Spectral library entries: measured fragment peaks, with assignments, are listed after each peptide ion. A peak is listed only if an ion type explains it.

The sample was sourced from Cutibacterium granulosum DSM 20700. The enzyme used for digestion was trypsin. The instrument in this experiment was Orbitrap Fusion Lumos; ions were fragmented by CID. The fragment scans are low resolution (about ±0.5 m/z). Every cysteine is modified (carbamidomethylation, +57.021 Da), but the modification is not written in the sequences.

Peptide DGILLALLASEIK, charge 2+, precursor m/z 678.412
476.31 = 100 y(4) / 880.62 = 92 b(9) / 547.35 = 56 y(5) / 809.60 = 44 b(8) / 660.39 = 39 y(6) / 1209.82 = 38 b(12) / 967.67 = 34 b(10) / 844.58 = 31 y(8) / 389.30 = 29 y(3) / 881.59 = 28 b(9) isotope /
696.44 = 25 b(7) / 1210.79 = 25 b(12) isotope / 583.35 = 23 b(6) / 773.52 = 22 y(7) / 957.68 = 21 y(9) / 1070.77 = 19 y(10) / 512.32 = 19 b(5) / 477.26 = 18 y(4) isotope / 810.59 = 18 b(8) isotope / 371.25 = 17 a(4) or y(3)-H2O /
669.58 = 14 precursor-H2O++ / 286.13 = 14 b(3) / 661.34 = 13 y(6) isotope / 260.24 = 13 y(2) / 399.29 = 12 b(4) / 548.27 = 9 y(5) isotope / 1078.71 = 9 b(11)-H2O
Match confidence: confident